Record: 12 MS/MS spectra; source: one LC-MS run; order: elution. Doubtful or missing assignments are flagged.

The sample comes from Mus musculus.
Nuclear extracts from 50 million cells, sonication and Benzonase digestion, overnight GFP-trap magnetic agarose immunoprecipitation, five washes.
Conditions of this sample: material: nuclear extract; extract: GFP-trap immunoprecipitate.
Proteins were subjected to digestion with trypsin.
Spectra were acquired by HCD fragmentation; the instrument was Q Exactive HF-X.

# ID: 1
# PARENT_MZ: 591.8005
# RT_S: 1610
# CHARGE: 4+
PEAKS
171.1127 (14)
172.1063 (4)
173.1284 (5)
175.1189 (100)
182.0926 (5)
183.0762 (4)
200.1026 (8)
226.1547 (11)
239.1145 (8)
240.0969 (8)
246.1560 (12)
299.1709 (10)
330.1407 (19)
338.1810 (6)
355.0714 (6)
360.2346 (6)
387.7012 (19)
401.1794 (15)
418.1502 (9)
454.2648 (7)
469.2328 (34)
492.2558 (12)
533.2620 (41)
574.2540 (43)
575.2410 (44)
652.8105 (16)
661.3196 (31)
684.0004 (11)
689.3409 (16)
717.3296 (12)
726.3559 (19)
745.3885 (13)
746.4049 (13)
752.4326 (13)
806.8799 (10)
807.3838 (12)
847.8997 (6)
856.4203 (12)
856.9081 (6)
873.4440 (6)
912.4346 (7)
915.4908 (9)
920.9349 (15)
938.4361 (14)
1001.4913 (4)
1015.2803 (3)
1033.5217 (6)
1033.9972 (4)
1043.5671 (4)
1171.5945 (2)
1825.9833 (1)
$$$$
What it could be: {"VAQPKEVYQQQQYGSGGR(me)GNR": 0.75, "VAQPKEVYQQQQYGSGGRGNR(me)": 0.05, "something else": 0.20}
These differ only in where the modification sits.
Observed mass: 2363.173 Da
Fragment assignments for the leading candidate: 171.1127 [b2], 172.1063 [int AQ-CO], 175.1189 [y1], 200.1026 [int AQ], 226.1547 [int PK], 299.1709 [b3], 387.7012 [y8++], 454.2648 [int PKEV], 469.2328 [y9++], 533.2620 [y10++], 652.8105 [y12-NH3++], 661.3196 [y12++], 689.3409 [y18+++], 745.3885 [int PKEVYQ], 752.4326 [b7], 806.8799 [y14++], 807.3838 [y14++ iso1], 847.8997 [y15-NH3++], 856.4203 [y15++], 915.4908 [b8], 920.9349 [y16++], 1001.4913 [b18-NH3++]

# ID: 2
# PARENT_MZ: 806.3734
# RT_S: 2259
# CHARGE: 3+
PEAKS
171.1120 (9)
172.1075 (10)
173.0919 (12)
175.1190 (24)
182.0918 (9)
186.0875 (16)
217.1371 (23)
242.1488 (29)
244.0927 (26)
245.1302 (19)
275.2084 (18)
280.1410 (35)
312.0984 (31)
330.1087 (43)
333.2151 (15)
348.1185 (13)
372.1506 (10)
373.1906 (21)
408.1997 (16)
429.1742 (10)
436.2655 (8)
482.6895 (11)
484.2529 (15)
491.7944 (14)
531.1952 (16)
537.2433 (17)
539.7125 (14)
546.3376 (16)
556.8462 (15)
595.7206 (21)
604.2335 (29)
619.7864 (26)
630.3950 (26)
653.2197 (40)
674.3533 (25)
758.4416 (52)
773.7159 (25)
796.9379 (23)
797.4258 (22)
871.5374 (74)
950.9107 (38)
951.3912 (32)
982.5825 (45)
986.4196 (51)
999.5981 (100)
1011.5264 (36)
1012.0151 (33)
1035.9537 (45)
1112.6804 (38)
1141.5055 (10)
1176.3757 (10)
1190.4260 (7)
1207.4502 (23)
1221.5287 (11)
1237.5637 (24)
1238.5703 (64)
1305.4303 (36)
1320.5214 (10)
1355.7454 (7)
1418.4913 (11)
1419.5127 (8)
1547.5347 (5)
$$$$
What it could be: {"AAHQES(ph)DNENEIQIQNQLKK": 0.95}
Molecular formula: C96H158N31O40P
Bonds covered: 11 of 19
Observed mass: 2416.098 Da
Fragment assignments: 242.1488 [int IQ], 244.0927 [int NE], 275.2084 [y2], 280.1410 [b3], 408.1997 [b4], 436.2655 [y7++], 482.6895 [b9-H3PO4++], 484.2529 [int QIQN], 491.7944 [y8-NH3++], 537.2433 [b5], 539.7125 [b10-H3PO4++], 556.8462 [y9++], 604.2335 [b11-H3PO4++], 630.3950 [y5], 653.2197 [b11++], 758.4416 [y6], 773.7159 [p-H3PO4+++], 871.5374 [y7], 951.3912 [b16++], 982.5825 [y8-NH3], 999.5981 [y8], 1112.6804 [y9], 1207.4502 [b11-H3PO4], 1305.4303 [b11], 1355.7454 [y11]

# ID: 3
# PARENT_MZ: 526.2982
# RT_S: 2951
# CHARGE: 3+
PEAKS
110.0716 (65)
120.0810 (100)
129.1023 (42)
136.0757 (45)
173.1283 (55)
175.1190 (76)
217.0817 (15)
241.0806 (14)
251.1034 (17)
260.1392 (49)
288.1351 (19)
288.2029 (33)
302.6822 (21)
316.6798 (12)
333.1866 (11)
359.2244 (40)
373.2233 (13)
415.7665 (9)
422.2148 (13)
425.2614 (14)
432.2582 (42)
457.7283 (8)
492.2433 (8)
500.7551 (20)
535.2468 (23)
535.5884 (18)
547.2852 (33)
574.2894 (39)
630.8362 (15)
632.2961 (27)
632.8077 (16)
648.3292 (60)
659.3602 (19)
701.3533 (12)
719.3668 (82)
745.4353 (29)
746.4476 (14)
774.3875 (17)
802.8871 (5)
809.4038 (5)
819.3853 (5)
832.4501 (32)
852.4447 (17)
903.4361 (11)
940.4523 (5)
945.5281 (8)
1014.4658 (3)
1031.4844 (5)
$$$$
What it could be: {"(fo)-HGKAPILIATDVASR": 0.85, "something else": 0.15}
Molecular formula: C69H117N21O21
Bonds covered: 10 of 14
Observed mass: 1575.873 Da
Fragment assignments: 110.0716 [immonium H], 175.1190 [y1], 217.0817 [int TD], 260.1392 [b5++], 316.6798 [b6++], 333.1866 [y3], 373.2233 [b7++], 422.2148 [b4], 432.2582 [y4], 547.2852 [y5], 648.3292 [y6], 701.3533 [y7-H2O], 719.3668 [y7], 745.4353 [b7], 832.4501 [y8], 945.5281 [y9]

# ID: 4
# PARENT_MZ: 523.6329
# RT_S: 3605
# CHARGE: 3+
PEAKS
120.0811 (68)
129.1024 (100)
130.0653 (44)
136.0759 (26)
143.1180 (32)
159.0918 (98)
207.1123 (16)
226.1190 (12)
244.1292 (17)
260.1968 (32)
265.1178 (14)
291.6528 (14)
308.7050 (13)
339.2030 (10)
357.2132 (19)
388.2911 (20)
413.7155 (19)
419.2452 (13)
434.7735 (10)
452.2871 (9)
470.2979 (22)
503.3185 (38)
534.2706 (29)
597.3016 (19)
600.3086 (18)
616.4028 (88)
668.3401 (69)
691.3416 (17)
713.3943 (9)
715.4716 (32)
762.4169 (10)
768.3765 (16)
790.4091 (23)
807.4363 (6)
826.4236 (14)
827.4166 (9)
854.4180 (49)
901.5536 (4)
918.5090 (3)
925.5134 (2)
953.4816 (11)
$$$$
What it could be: {"GSFK(me)YAWVLDKLK": 0.85, "something else": 0.15}
Molecular formula: C77H117N17O18
Bonds covered: 7 of 12
Observed mass: 1567.877 Da
Fragment assignments: 120.0811 [immonium F], 129.1024 [y1-H2O], 136.0759 [immonium Y], 159.0918 [immonium W], 244.1292 [int DK], 260.1968 [y2], 308.7050 [y5++], 357.2132 [int LDK], 388.2911 [y3], 470.2979 [int LDKL], 503.3185 [y4], 597.3016 [b5], 616.4028 [y5], 668.3401 [b6], 715.4716 [y6], 826.4236 [a7], 854.4180 [b7], 901.5536 [y7], 953.4816 [b8]

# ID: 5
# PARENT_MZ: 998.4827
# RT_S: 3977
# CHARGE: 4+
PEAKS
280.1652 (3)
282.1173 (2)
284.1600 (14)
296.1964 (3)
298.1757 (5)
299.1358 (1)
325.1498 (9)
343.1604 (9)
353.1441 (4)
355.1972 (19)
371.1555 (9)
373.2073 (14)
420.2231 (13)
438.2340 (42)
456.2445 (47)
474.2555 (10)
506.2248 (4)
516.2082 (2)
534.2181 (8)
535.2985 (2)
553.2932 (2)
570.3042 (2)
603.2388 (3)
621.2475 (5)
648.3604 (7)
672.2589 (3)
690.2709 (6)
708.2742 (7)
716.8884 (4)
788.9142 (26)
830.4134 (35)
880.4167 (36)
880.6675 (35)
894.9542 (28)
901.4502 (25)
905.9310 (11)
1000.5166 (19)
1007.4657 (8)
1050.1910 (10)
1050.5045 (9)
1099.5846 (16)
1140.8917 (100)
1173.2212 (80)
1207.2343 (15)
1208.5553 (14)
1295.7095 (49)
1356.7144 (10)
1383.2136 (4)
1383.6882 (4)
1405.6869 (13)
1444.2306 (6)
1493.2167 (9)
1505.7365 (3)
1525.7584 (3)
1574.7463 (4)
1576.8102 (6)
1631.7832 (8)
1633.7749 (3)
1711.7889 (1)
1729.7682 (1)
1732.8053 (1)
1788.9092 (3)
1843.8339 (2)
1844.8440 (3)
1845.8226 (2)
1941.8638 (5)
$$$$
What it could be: {"ASLTTPGSEYSSPSVISVSKGS(ph)PDGSHPVVVAPYSGGPPR": 0.20, "ASLTTPGSEYSSPS(ph)VISVSKGSPDGSHPVVVAPYSGGPPR": 0.20, "ASLTTPGSEYSSPSVIS(ph)VSKGSPDGSHPVVVAPYSGGPPR": 0.15, "ASLTTPGSEYSS(ph)PSVISVSKGSPDGSHPVVVAPYSGGPPR": 0.15, "something else": 0.30}
These differ only in where the modification sits.
Observed mass: 3989.902 Da
Fragment assignments for the leading candidate: 282.1173 [int GSH], 284.1600 [int PSV], 296.1964 [int PVV], 299.1358 [int SGGP], 343.1604 [int TPGS], 355.1972 [b4-H2O], 371.1555 [int PGSE], 373.2073 [b4], 456.2445 [b5-H2O], 474.2555 [b5], 534.2181 [int PGSEY], 553.2932 [b6-H2O], 570.3042 [y6], 621.2475 [int PGSEYS], 648.3604 [y13++], 716.8884 [y14++], 788.9142 [y16++], 830.4134 [y8], 894.9542 [y18++], 901.4502 [y9], 1000.5166 [y10], 1007.4657 [b10], 1099.5846 [y11], 1173.2212 [y35+++], 1295.7095 [y13], 1356.7144 [y28-H3PO4++], 1405.6869 [y28++], 1576.8102 [y16], 1788.9092 [y18]

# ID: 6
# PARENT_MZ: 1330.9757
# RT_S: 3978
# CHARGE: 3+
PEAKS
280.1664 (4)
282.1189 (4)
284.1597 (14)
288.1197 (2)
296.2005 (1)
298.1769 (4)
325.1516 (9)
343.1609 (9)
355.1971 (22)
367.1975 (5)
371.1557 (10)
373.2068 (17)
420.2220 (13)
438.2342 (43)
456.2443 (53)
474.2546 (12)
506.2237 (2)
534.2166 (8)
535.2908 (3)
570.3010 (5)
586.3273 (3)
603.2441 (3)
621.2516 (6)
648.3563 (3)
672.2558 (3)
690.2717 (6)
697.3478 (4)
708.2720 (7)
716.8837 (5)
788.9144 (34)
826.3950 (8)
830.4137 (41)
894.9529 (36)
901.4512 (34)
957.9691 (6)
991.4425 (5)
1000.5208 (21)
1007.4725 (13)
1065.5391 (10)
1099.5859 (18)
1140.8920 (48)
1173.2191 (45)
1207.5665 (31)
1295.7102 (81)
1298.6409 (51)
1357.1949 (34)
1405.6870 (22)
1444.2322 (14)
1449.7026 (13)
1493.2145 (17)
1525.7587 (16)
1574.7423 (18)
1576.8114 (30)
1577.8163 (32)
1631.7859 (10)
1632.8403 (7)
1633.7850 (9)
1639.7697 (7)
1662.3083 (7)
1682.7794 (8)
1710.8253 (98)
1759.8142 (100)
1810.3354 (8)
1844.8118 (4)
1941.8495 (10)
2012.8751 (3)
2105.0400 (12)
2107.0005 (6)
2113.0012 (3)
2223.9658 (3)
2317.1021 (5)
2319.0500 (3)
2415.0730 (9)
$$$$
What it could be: {"ASLTTPGSEYSSPSVISVSKGS(ph)PDGSHPVVVAPYSGGPPR": 0.85, "something else": 0.15}
Molecular formula: C171H269N46O62P
Bonds covered: 15 of 39
Observed mass: 3989.905 Da
Fragment assignments: 282.1189 [int GSH], 284.1597 [int PSV], 343.1609 [int TPGS], 355.1971 [b4-H2O], 371.1557 [int PGSE], 373.2068 [b4], 456.2443 [b5-H2O], 474.2546 [b5], 534.2166 [int PGSEY], 570.3010 [y6], 621.2516 [int PGSEYS], 648.3563 [y13++], 697.3478 [b8-H2O], 716.8837 [y14++], 788.9144 [y16++], 826.3950 [b9-H2O], 830.4137 [y8], 894.9529 [y18++], 901.4512 [y9], 957.9691 [y20-H3PO4++], 1000.5208 [y10], 1007.4725 [b10], 1065.5391 [y22-H3PO4++], 1099.5859 [y11], 1207.5665 [y24++], 1295.7102 [y13], 1405.6870 [y28++], 1576.8114 [y16], 1577.8163 [y16 iso1], 1662.3083 [b34-H3PO4++], 1710.8253 [y34++], 2105.0400 [b22-H3PO4], 2317.1021 [b24-H3PO4], 2415.0730 [b24]

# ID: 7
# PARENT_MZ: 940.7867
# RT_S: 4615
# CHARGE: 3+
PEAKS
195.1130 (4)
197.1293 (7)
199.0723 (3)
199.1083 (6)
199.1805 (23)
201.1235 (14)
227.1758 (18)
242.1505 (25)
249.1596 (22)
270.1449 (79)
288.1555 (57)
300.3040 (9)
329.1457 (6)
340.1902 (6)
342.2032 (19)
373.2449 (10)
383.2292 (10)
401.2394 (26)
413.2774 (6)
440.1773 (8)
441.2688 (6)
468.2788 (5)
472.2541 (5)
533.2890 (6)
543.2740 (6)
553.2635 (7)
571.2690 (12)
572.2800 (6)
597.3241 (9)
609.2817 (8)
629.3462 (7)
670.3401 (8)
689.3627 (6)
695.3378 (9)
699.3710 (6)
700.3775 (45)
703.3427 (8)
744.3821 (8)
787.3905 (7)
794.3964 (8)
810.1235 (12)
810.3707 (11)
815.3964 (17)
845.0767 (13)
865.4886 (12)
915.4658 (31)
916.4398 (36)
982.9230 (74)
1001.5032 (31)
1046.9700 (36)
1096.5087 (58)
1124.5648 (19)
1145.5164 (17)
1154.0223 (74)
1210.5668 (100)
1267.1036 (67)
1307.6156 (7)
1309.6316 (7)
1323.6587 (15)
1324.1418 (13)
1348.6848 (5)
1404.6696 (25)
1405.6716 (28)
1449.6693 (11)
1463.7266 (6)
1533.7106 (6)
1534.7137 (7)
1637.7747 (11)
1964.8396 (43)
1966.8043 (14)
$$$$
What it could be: {"SSILLDVKPWDDE(-h2o)TDM(ox)TKLEECVR": 0.10, "SSILLDVKPWD(-h2o)DETDM(ox)TKLEECVR": 0.05, "SSILLDVKPWDD(-h2o)ETDM(ox)TKLEECVR": 0.05, "SSILLDVKPWDDETD(-h2o)M(ox)TKLEECVR": 0.05, "something else": 0.75}
These differ only in where the modification sits.
Observed mass: 2819.338 Da
Fragment assignments for the leading candidate: 199.1805 [int IL-CO], 201.1235 [int SI], 227.1758 [int IL], 270.1449 [b3-H2O], 288.1555 [b3], 342.2032 [int LLD], 373.2449 [a4], 383.2292 [b4-H2O], 401.2394 [b4], 441.2688 [int LLDV], 468.2788 [b9-H2O++], 629.3462 [b6], 845.0767 [y21+++], 982.9230 [y16++], 1046.9700 [y17++], 1096.5087 [y18++], 1145.5164 [y19-NH3++], 1154.0223 [y19++], 1210.5668 [y20++], 1267.1036 [y21++], 1323.6587 [y22++], 1463.7266 [b13-NH3], 1964.8396 [y16]

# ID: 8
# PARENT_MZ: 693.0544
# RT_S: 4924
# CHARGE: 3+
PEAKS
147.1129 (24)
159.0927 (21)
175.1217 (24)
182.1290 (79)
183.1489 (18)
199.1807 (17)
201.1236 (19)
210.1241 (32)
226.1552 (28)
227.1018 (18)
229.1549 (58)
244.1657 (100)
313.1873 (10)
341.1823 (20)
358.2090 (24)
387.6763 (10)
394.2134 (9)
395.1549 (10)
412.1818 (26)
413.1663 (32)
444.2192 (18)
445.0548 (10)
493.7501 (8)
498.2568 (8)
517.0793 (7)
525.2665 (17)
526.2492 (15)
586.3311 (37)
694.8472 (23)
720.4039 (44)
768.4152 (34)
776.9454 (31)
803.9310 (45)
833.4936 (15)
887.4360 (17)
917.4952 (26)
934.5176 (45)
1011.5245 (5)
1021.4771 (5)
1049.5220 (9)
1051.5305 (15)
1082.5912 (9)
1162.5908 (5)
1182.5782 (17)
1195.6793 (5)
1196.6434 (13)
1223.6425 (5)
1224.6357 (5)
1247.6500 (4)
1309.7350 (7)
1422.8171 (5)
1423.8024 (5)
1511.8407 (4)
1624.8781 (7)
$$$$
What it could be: no confident match
Observed mass: 2076.141 Da

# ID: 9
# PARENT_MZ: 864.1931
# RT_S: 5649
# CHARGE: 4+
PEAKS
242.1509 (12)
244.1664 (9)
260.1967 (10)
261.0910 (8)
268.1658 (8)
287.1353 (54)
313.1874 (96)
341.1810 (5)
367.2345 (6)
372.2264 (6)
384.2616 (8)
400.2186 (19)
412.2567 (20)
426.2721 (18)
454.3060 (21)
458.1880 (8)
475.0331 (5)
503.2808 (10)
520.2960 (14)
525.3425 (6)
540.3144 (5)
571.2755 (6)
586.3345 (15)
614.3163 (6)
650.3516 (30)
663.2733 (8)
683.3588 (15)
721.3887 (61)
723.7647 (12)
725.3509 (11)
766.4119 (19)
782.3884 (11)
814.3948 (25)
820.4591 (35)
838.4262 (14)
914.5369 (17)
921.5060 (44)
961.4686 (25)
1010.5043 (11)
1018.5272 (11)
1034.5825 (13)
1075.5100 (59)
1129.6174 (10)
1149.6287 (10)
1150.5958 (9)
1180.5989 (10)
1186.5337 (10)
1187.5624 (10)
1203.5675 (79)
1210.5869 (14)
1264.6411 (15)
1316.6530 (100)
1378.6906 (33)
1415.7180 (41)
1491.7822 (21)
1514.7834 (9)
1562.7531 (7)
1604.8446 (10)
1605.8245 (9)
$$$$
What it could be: {"SAQIMESQYGHLFDKIIINDDLTVAFNELK picked at isotope +1": 0.90}
Molecular formula: C155H242N38O49S
Bonds covered: 14 of 29
Observed mass: 3452.743 Da (M+1 peak)
Fragment assignments: 260.1967 [y2], 287.1353 [b3], 313.1874 [int AQI], 372.2264 [a4], 400.2186 [b4], 454.3060 [int IIIN], 458.1880 [int INDD], 503.2808 [y4], 650.3516 [y5], 721.3887 [y6], 820.4591 [y7], 921.5060 [y8], 1018.5272 [y26+++], 1034.5825 [y9], 1149.6287 [y10], 1264.6411 [y11], 1378.6906 [y12], 1491.7822 [y13], 1604.8446 [y14]

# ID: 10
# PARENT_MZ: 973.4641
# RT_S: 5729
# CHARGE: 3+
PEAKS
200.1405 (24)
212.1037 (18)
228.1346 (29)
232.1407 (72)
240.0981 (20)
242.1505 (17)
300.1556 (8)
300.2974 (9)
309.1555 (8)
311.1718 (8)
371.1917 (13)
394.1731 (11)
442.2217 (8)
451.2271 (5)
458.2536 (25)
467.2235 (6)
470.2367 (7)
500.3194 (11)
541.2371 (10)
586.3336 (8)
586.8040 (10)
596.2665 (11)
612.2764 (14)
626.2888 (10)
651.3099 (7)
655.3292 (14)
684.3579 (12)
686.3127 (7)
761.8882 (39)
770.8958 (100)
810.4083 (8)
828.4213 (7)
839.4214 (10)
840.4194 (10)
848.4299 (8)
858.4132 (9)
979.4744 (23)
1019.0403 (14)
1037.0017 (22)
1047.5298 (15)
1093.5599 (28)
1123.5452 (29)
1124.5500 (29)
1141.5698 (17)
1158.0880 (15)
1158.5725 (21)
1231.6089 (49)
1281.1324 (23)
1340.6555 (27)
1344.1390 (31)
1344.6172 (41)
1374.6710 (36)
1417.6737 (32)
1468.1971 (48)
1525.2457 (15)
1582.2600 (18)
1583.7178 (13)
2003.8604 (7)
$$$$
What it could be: {"(fo)-NPPGFAFVEFEDPRDAADAVRELDGR": 0.40, "something else": 0.60}
Observed mass: 2917.370 Da
Fragment assignments: 212.1037 [a2], 232.1407 [y2], 240.0981 [b2], 309.1555 [a3], 394.1731 [b4], 458.2536 [y8++], 470.2367 [int PPGFA], 541.2371 [b5], 586.8040 [y11++], 612.2764 [b6], 626.2888 [int PRDAAD], 761.8882 [y14-H2O++], 770.8958 [y14++], 858.4132 [b8], 2003.8604 [b18]

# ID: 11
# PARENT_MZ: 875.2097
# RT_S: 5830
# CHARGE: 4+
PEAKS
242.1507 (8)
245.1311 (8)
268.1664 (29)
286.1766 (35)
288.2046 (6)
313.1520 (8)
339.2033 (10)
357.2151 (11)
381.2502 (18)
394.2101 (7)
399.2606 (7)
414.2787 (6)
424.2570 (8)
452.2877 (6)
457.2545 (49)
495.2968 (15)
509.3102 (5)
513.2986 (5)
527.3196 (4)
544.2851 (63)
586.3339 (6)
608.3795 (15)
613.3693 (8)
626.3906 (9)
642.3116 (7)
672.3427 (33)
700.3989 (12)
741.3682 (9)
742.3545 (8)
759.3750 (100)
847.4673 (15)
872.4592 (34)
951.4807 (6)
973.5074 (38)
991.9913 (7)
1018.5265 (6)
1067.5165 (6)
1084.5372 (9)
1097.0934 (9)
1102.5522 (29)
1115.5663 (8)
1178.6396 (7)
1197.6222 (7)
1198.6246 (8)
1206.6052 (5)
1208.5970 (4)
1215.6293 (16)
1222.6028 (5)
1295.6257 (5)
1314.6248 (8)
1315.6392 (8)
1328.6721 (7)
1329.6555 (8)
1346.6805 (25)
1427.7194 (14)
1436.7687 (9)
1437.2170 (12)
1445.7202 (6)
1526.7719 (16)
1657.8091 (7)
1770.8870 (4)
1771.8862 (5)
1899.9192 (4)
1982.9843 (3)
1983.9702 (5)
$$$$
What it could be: not identified
Observed mass: 3496.810 Da

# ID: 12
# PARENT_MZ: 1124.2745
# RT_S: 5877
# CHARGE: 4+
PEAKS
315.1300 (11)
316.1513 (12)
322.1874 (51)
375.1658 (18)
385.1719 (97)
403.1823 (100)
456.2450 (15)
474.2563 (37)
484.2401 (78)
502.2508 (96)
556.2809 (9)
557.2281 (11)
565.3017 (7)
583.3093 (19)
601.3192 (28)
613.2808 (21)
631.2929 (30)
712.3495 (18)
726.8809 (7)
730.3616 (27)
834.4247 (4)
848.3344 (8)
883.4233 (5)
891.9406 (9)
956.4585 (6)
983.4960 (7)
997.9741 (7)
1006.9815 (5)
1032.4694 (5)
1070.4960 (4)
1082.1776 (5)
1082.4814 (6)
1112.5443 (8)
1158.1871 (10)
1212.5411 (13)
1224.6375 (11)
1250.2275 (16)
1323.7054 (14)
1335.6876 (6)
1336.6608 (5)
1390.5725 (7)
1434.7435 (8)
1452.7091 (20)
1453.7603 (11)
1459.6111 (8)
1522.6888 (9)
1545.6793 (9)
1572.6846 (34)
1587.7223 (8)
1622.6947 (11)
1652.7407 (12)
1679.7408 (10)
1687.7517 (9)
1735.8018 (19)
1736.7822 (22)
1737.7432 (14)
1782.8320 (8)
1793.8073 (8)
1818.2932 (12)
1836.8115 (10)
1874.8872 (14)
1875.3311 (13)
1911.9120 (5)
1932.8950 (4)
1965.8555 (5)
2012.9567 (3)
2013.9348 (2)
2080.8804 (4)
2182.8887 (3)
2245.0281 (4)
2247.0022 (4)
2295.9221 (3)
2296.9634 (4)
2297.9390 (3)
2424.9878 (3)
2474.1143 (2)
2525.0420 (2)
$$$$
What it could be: {"VSDTVVEPYNATLSIHQLVENTDETYCIDNEALYDICFR picked at isotope +1": 0.50, "something else": 0.50}
Observed mass: 4493.069 Da (M+1 peak)
Fragment assignments: 315.1300 [int NEA], 316.1513 [int DTV], 322.1874 [y2], 375.1658 [int PYN], 385.1719 [b4-H2O], 403.1823 [b4], 456.2450 [int LVEN], 474.2563 [a5], 484.2401 [b5-H2O], 502.2508 [b5], 583.3093 [b6-H2O], 601.3192 [b6], 613.2808 [y10-H2O++], 712.3495 [b7-H2O], 730.3616 [b7], 1782.8320 [b32++]